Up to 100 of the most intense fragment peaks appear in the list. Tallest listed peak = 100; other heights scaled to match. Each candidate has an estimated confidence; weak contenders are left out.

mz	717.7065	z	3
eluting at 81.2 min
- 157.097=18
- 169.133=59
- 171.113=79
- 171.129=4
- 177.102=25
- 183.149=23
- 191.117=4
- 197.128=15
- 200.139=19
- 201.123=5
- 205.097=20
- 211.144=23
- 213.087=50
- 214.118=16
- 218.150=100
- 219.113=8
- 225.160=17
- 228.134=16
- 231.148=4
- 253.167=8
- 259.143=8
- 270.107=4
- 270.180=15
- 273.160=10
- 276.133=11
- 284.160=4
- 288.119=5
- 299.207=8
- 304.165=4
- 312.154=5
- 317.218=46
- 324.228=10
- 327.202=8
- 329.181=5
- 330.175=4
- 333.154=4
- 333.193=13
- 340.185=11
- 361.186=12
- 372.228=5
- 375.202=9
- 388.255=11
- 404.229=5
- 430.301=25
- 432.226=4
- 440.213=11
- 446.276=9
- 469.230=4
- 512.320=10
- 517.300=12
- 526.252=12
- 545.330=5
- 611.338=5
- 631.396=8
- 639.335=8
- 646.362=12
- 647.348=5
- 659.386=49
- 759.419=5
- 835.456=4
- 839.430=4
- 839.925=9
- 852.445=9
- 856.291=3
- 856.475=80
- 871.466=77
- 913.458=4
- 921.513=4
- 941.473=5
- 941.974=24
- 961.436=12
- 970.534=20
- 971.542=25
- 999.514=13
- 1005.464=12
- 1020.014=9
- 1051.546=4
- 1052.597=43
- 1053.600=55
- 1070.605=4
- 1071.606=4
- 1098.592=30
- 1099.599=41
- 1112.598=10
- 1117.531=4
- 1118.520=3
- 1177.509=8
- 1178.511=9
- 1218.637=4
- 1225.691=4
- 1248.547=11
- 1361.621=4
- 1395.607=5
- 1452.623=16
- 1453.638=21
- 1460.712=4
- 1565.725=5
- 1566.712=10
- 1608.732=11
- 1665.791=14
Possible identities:
1) IGVGFAGDLRDEGFATDIVAK, probability 90%
Bond coverage: 9 of 20; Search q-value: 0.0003; Measured neutral mass: 2150.098 Da; Residues whose order the peaks leave open: I1-G2, A6-E12, G13-T16, A20-K21
What each peak is:
171.113	b2+
200.139	y2-H2O+
201.123	y2-NH3+
218.150	y2+
270.180	b3+
299.207	y3-H2O+
317.218	y3+
327.202	b4+
430.301	y4+
545.330	y5+
839.430	y16++
921.513	y9+
941.473	y18++

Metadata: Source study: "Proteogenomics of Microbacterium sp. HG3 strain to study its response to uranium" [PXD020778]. Material from Microbacterium sp. was analysed. The sample: strain: HG3. The peptides result from digestion with trypsin. What were the spectra measured on? Q Exactive HF.